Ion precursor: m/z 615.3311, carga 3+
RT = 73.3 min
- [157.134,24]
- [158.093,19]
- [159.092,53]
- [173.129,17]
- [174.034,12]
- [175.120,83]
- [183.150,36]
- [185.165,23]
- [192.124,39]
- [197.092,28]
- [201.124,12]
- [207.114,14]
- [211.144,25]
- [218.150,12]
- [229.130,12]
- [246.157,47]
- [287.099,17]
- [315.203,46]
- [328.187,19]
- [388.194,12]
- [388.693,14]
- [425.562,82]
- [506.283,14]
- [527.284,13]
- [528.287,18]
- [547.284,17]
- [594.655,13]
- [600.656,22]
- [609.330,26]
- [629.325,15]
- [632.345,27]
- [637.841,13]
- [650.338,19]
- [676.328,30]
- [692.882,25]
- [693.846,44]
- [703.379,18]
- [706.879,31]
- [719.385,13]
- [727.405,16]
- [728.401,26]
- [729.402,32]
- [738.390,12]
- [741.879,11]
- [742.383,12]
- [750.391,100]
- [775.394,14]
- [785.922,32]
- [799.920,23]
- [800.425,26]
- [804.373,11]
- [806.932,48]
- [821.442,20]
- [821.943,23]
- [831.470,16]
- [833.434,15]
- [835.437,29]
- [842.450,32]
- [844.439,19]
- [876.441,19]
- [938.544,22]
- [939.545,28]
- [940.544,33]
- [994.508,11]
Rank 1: (+42.01)-TAILERRENSSLWAR (99%)
Elemental formula: C79H130N26O25 | Theoretical neutral mass: 1842.9700 Da | Explained intensity: 45% | Bonds covered: 8 of 14 | Protein: Photosystem II protein D1 (psbA, P07753) | Residues: 2-16 | Species: Chlamydomonas reinhardtii | Order not fixed by the main ion series: T1-I3, L4-E5, R6-E8
Peaks accounted for:
- [157.134,24] unassigned
- [158.093,19] y1-17
- [159.092,53] imm(W)
- [173.129,17] internal SL-28
- [174.034,12] unassigned
- [175.120,83] y1
- [183.150,36] unassigned
- [185.165,23] unassigned
- [192.124,39] unassigned
- [197.092,28] b2-18
- [201.124,12] internal SL
- [207.114,14] unassigned
- [211.144,25] unassigned
- [218.150,12] unassigned
- [229.130,12] y2-17
- [246.157,47] y2
- [287.099,17] unassigned
- [315.203,46] unassigned
- [328.187,19] b3
- [388.194,12] unassigned
- [388.693,14] unassigned
- [425.562,82] unassigned
- [506.283,14] b8^2
- [527.284,13] unassigned
- [528.287,18] unassigned
- [547.284,17] unassigned
- [594.655,13] unassigned
- [600.656,22] unassigned
- [609.330,26] precursor-18^3
- [629.325,15] y10-17^2
- [632.345,27] unassigned
- [637.841,13] y10^2
- [650.338,19] b11^2
- [676.328,30] unassigned
- [692.882,25] unassigned
- [693.846,44] y11-17^2
- [703.379,18] unassigned
- [706.879,31] b12^2
- [719.385,13] y6
- [727.405,16] unassigned
- [728.401,26] unassigned
- [729.402,32] unassigned
- [738.390,12] unassigned
- [741.879,11] unassigned
- [742.383,12] unassigned
- [750.391,100] y12-17^2
- [775.394,14] unassigned
- [785.922,32] unassigned
- [799.920,23] b13^2
- [800.425,26] b13^2+i
- [804.373,11] unassigned
- [806.932,48] y13-17^2
- [821.442,20] unassigned
- [821.943,23] unassigned
- [831.470,16] unassigned
- [833.434,15] y7
- [835.437,29] b14^2
- [842.450,32] y14-17^2
- [844.439,19] unassigned
- [876.441,19] unassigned
- [938.544,22] unassigned
- [939.545,28] unassigned
- [940.544,33] unassigned
- [994.508,11] unassigned

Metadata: Taxonomy: Chlamydomonas reinhardtii. The proteins had been digested by trypsin. The experiment used Orbitrap Exploris 480 as its mass spectrometer.